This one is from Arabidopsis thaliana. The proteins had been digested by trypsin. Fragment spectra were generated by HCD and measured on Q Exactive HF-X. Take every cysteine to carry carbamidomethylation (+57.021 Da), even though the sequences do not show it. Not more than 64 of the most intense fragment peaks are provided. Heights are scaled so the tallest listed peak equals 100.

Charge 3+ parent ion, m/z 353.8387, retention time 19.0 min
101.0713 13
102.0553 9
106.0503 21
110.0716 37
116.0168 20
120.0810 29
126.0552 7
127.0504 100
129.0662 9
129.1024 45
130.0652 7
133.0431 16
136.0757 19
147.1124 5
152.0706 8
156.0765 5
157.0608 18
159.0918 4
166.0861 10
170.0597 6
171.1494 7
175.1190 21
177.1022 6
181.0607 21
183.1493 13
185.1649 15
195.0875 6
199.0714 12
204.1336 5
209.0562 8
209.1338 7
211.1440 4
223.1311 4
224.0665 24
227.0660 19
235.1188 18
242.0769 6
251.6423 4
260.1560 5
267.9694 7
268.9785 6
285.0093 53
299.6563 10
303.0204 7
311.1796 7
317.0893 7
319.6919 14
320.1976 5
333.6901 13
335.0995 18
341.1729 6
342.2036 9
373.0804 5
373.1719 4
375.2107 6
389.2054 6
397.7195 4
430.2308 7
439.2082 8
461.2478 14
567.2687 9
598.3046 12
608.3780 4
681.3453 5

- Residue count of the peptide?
  9 amino acid residues.

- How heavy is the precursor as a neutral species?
  In daltons, 1058.494, from (m/z − 1.00728) × 3.

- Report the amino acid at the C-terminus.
  Serine, i.e. S.

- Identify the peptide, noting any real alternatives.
  KVPHGFQCS [98%]

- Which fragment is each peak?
  101.0713  immonium Q
106.0503  y1
110.0716  immonium H
120.0810  immonium F
133.0431  immonium C(cam)
211.1440  b2-NH3
223.1311  b4-NH3^2
251.6423  b5-NH3^2
260.1560  b5^2
333.6901  b6^2
389.2054  b7-NH3^2
397.7195  b7^2